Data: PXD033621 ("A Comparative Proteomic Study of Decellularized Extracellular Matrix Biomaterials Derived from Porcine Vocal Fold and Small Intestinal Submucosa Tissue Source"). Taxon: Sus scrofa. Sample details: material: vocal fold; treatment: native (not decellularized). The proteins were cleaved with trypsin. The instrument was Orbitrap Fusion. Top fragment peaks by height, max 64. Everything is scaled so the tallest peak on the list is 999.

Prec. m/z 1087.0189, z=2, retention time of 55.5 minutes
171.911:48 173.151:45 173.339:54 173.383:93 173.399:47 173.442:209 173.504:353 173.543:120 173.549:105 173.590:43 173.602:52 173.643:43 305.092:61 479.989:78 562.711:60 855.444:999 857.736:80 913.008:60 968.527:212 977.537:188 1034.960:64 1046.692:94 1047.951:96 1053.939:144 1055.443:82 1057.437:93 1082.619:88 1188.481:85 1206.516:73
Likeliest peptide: NTSDANSC(+58.01)QIIIPQNQVNR (60%)
Neutral mass: 2172.023 Da
Marked peaks: 855.444 y7, 968.527 y8, 1188.481 b11-NH3